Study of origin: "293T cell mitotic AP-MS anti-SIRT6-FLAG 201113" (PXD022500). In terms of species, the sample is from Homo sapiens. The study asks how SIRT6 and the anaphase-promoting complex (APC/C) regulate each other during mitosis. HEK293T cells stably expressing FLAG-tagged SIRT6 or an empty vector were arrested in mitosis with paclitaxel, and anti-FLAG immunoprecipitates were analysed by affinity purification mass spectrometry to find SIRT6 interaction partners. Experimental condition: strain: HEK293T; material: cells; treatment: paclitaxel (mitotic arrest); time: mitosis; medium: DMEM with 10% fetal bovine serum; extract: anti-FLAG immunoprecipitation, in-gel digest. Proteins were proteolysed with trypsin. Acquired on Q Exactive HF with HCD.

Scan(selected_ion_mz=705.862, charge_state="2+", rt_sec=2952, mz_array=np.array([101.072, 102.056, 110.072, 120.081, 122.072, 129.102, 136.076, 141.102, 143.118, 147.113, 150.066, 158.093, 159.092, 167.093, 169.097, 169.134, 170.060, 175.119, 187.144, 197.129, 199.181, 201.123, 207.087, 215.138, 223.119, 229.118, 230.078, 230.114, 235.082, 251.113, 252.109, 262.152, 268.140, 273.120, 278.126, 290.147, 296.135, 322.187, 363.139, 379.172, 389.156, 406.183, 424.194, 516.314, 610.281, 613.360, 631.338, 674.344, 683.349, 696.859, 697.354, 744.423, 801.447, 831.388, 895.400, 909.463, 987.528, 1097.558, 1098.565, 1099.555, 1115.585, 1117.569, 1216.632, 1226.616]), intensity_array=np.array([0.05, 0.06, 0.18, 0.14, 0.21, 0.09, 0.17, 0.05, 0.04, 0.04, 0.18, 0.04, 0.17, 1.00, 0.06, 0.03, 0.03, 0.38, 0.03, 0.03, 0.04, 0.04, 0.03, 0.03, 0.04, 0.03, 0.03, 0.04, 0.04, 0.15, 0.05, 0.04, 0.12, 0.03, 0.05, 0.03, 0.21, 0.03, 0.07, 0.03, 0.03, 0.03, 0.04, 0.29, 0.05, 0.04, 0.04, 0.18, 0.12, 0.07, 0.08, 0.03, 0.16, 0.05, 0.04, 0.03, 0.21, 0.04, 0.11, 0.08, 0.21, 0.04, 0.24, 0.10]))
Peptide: H(cam)TQWGLDLLDR
Est. probability: 55%
Alternatives: (cam)-HTQWGLDLLDR (confidence 35%)
Observed mass: 1409.709 Da
Assigned peaks, assuming the first:
- y1 +R, 175.119
- y2 +D, 290.147
- y4 +LL, 516.314
- y5 +D, 631.338
- y6 +L, 744.423
- y7 +G, 801.447
- y8 +W, 987.528
- y9 +Q, 1115.585
- y10 +T, 1216.632
- b2 +H(cam)T, 296.135
- b3 +Q, 424.194
- b7, 895.400
- y1-NH3, 158.093
- y2-NH3, 273.120
- y9-NH3, 1098.565
- b2-H2O, 278.126
- b3-H2O, 406.183
- a1, 167.093
- a2, 268.140
- parent-H2O^2+, 696.859
- internal-LD-CO, 201.123
- internal-LD, 229.118
- internal-TQ, 230.114
- imm. Q, 101.072
- imm. H, 110.072
- imm. W, 159.092
- parent-H2O^2+ isotope, 697.354